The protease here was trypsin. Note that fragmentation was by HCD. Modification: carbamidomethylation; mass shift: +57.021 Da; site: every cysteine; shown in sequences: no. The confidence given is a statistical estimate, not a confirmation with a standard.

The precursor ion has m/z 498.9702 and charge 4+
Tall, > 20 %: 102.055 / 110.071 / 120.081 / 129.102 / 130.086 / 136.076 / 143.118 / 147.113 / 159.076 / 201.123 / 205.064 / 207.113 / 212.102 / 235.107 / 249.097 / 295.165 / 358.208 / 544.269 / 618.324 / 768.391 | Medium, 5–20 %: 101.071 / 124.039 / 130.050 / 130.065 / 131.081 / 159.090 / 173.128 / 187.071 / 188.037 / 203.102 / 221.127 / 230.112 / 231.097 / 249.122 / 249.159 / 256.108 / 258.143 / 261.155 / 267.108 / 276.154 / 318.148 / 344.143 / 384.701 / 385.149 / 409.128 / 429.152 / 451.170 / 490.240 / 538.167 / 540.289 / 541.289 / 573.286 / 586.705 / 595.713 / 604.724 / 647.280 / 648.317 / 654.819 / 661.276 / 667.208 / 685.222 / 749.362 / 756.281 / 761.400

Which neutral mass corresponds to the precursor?
M = (m/z − 1.00728) × 4 = 1991.852 Da.

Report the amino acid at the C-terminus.
K, lysine.

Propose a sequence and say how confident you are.
EHCEEYGRM(+15.99)LQADPNK (99%)

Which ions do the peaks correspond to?
101.071 → imm. Q
102.055 → a1
110.071 → imm. H
129.102 → y1-H2O
130.086 → y1-NH3
131.081 → y2++
136.076 → imm. Y
147.113 → y1
159.076 → internal-AD-CO
187.071 → internal-AD
212.102 → internal-PN
249.097 → b2-H2O
261.155 → y2
267.108 → b2
358.208 → y3
384.701 → y7-NH3++
409.128 → b3-H2O
538.167 → b4-H2O
541.289 → y10-CH4SO++
544.269 → y5
573.286 → y10++
595.713 → b9-H2O++
604.724 → b9++
654.819 → y11++
667.208 → b5-H2O
685.222 → b5
768.391 → y7-NH3

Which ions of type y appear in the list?
y1, y2, y3, y5, y10 and y11.